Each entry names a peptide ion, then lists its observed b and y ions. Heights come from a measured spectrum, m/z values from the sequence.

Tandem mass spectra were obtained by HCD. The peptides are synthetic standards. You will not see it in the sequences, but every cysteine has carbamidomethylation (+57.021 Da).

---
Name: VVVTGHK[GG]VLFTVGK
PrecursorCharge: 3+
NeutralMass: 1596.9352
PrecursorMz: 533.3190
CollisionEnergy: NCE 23
MZ: [199.144, 204.134, 298.213, 551.319, 600.348, 650.872, 664.403, 700.406, 749.941]
abundance: [180, 10, 20, 20, 50, 180, 20, 1000, 100]
label: ["b_2", "y_2", "b_3", "y_5", "y_10++", "y_11++", "y_6", "y_12++", "y_13++"]

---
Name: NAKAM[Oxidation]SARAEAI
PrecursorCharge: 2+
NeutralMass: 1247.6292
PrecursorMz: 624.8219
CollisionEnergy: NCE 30
MZ: [132.102, 186.087, 203.139, 314.182, 385.219, 523.756, 532.282, 559.275, 567.800, 630.357, 717.389, 864.424, 935.461, 1063.556]
abundance: [40, 150, 60, 140, 200, 440, 1000, 550, 270, 90, 280, 410, 900, 130]
label: ["y_1", "b_2", "y_2", "b_3", "b_4", "b_10++", "y_10++", "b_11++", "y_11++", "y_6", "y_7", "y_8", "y_9", "y_10"]

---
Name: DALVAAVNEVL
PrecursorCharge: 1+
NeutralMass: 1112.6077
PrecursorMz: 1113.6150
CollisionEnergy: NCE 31
MZ: [187.071, 231.170, 300.155, 399.224, 470.261, 541.298, 640.366, 754.409, 883.452, 982.520]
abundance: [80, 20, 550, 390, 540, 1000, 220, 50, 290, 10]
label: ["b_2", "y_2", "b_3", "b_4", "b_5", "b_6", "b_7", "b_8", "b_9", "b_10"]

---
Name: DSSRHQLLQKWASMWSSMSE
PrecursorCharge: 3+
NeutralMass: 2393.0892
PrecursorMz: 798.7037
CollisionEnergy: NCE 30
MZ: [148.060, 203.066, 235.092, 356.162, 366.133, 412.704, 446.199, 469.246, 533.275, 583.258, 597.323, 690.363, 711.317, 725.881, 769.397, 824.401, 834.917, 927.957, 937.485, 971.473, 1014.989, 1065.544, 1080.509, 1124.025]
abundance: [600, 50, 1000, 110, 110, 130, 60, 150, 110, 100, 90, 120, 70, 180, 160, 210, 450, 270, 250, 220, 350, 280, 150, 110]
label: ["y_1", "b_2", "y_2", "b_6++", "y_3", "b_7++", "b_4", "b_8++", "b_9++", "b_5", "b_10++", "b_11++", "b_6", "b_12++", "b_13++", "b_7", "b_14++", "b_15++", "b_8", "b_16++", "b_17++", "b_9", "b_18++", "b_19++"]

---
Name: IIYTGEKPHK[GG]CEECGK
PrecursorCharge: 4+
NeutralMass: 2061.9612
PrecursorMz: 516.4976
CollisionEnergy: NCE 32
MZ: [147.113, 204.134, 227.175, 364.165, 512.713, 524.901, 558.584, 612.938, 622.250, 629.769, 650.633, 693.816, 758.338, 782.281, 786.848, 837.372, 918.904, 1024.419, 1258.530]
abundance: [100, 40, 110, 70, 30, 70, 230, 400, 30, 200, 80, 140, 60, 80, 850, 1000, 220, 70, 130]
label: ["y_1", "y_2", "b_2", "y_3", "y_7++", "y_12+++", "y_13+++", "y_14+++", "y_5", "y_9++", "y_15+++", "y_10++", "y_11++", "y_6", "y_12++", "y_13++", "y_14++", "y_7", "y_9"]

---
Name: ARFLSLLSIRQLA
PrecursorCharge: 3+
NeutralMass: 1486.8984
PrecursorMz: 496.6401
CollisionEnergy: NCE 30
MZ: [203.139, 288.169, 344.211, 344.711, 375.214, 400.753, 401.253, 444.769, 457.295, 487.299, 488.298, 575.330, 579.361, 600.383, 643.391, 687.415, 688.414, 699.933, 800.499, 801.498, 888.530]
abundance: [20, 20, 20, 30, 10, 20, 20, 20, 20, 160, 80, 290, 130, 170, 300, 910, 1000, 90, 170, 160, 20]
label: ["y_2", "b_5++", "y_6++", "b_6++", "b_3", "y_7++", "b_7++", "b_8++", "y_8++", "y_4", "b_4", "b_5", "b_10++", "y_5", "b_11++", "y_6", "b_6", "b_12++", "y_7", "b_7", "b_8"]

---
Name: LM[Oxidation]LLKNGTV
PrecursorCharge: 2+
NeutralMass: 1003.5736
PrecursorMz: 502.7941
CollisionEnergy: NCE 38
MZ: [118.086, 219.134, 261.127, 276.155, 374.211, 390.198, 487.295, 518.293, 631.377, 729.433, 744.461, 786.454, 891.497]
abundance: [320, 210, 1000, 20, 560, 90, 60, 740, 450, 20, 300, 20, 60]
label: ["y_1", "y_2", "b_2", "y_3", "b_3", "y_4", "b_4", "y_5", "y_6", "b_6", "y_7", "b_7", "y_8"]